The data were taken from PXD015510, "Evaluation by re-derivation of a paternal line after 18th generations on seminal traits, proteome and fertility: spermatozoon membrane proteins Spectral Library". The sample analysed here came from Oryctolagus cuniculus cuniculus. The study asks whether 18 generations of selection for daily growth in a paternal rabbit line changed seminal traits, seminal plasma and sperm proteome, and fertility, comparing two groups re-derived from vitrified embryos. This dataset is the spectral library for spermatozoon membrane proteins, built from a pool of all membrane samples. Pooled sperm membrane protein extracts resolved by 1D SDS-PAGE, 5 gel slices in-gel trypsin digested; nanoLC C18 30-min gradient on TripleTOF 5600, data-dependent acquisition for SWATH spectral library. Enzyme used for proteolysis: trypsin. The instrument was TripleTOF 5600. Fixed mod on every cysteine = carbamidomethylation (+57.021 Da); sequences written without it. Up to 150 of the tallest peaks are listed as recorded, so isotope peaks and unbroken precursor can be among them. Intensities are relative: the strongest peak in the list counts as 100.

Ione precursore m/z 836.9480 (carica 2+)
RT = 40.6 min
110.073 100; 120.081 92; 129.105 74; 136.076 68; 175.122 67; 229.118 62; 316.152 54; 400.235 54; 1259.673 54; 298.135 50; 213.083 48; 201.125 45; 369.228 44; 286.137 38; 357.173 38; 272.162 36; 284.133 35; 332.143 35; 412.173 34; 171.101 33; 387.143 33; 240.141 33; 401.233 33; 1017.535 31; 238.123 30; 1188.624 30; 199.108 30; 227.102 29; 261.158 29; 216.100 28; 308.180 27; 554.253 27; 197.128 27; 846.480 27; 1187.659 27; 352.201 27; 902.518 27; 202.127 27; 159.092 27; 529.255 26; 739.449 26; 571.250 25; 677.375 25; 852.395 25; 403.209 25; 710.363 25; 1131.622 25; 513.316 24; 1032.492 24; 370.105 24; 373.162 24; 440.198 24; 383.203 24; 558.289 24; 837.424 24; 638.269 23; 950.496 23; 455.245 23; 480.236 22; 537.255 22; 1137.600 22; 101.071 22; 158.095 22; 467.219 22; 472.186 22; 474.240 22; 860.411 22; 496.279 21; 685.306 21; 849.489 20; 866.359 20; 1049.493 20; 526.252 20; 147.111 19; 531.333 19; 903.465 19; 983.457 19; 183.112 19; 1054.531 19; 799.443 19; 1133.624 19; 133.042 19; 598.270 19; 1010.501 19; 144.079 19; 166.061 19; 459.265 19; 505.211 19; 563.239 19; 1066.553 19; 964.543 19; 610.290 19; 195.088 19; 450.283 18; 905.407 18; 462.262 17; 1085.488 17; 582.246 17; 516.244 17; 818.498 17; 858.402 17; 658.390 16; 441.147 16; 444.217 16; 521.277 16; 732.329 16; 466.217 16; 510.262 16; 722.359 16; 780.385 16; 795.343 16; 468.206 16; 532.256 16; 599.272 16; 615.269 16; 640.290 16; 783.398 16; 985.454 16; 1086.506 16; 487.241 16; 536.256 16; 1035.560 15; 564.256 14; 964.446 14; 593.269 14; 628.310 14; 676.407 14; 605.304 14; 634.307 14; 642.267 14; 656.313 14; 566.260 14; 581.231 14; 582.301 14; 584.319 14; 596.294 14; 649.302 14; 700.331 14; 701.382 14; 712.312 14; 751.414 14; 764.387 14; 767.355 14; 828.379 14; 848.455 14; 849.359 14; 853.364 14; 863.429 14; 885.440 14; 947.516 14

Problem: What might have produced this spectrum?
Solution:
  LDSVAGIDYSLVAPPR - 99%

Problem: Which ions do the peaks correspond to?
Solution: [(175.12, "y1+"), (369.23, "y3+"), (739.45, "y7+"), (902.52, "y8+"), (1017.54, "y9+"), (1187.66, "y11+"), (229.12, "b2+"), (316.15, "b3+"), (158.10, "y1-NH3+"), (352.20, "y3-NH3+"), (298.14, "b3-H2O+"), (201.13, "a2+"), (136.08, "imm Y")]